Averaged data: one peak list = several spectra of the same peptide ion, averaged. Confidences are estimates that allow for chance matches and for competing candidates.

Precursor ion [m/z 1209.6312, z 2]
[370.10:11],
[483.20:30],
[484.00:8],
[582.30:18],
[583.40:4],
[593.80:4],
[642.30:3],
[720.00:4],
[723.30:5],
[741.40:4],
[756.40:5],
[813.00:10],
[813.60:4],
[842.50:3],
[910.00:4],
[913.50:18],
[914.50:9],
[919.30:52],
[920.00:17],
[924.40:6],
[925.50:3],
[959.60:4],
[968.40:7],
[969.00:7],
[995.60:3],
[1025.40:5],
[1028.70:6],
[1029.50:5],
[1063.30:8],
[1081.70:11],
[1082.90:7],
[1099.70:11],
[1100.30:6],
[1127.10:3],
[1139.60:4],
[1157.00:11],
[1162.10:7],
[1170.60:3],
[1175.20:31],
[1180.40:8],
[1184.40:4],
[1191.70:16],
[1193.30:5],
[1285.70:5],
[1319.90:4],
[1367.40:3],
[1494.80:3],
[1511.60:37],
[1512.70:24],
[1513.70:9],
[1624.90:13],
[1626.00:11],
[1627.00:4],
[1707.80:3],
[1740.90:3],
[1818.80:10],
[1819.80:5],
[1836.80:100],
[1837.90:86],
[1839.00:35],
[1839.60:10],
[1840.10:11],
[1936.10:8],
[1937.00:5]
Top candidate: (ac)-VDILVPDLPESVADATVATWHK
Conf.: 99%
Also possible: none in contention
Chemical formula: C110H172N26O35 | Monoisotopic mass: 2417.2478 Da | Cleavages seen: 13 of 21 | From protein: Dihydrolipoyllysine-residue succinyltransferase component of 2-oxoglutarate dehydrogenase complex (sucB, P0AFG6) | Residues: 4-25 | Order not fixed by the main ion series: V1-D2, P6-D7, P9-E10, S11-V12, A18-K22
Peak annotations: y17 (1836.80); y17 isotope (1837.90); y17++ (919.30); y14 (1511.60); b4 (483.20); y14 isotope (1512.70); y8 (913.50); b5 (582.30); y15 (1624.90); b3 (370.10); y20++ (1081.70); y10 (1099.70); y15 isotope (1626.00); y15++ (813.00); y17-H2O (1818.80); y8 isotope (914.50); y18 (1936.10); y18++ (968.40); y9 (1028.70); y14++ (756.40); y18 isotope (1937.00); y12 (1285.70); y6-H2O (723.30); y9 isotope (1029.50); y17-H2O++ (910.00); b5 isotope (583.40); b12 (1319.90); y6 (741.40); y18-H2O++ (959.60); y7 (842.50); y5 (642.30); y14-NH3 (1494.80)

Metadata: The biological material was derived from Escherichia coli. The experiment used CID for fragmentation. Expect fragment mass errors of up to 0.5 m/z.